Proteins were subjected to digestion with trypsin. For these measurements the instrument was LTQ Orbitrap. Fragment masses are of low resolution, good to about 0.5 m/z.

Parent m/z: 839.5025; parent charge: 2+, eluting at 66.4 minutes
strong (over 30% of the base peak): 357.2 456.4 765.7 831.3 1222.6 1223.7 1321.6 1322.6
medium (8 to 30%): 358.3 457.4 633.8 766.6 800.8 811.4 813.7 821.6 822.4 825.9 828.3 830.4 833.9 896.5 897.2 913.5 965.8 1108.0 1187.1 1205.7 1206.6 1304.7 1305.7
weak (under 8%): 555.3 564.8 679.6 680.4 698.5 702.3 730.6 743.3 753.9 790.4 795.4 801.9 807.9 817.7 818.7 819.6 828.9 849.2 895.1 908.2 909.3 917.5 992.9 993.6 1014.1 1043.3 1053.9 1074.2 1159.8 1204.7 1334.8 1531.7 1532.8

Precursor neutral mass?
The expression (m/z − 1.00728) × 2 evaluates to 1676.990 Da.

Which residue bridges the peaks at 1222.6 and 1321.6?
The observed gap, 99.0, agrees with the residue mass of valine (V), 99.1.

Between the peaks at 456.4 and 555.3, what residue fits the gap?
Gap of 98.9 observed, consistent with residue mass 99.1 for valine (V).

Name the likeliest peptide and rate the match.
VNMILDNLPLVVPIK
Confidence in the match: 0.99

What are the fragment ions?
357.2 y3, 358.3 y3 isotope, 456.4 y4, 457.4 y4 isotope, 555.3 y5, 765.7 y7, 766.6 y7 isotope, 830.4 precursor-H2O^2, 831.3 precursor-NH3^2, 896.5 b8-NH3, 913.5 b8, 1204.7 b11-H2O, 1205.7 b11-NH3, 1206.6 b11-NH3 isotope, 1222.6 b11, 1223.7 b11 isotope, 1304.7 b12-NH3, 1305.7 b12-NH3 isotope, 1321.6 b12, 1531.7 b14, 1532.8 b14 isotope

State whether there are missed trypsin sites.
No, none.

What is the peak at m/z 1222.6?
m/z 1222.6 is due to b11, that is, the first 11 residues (VNMILDNLPLV), charge 1+.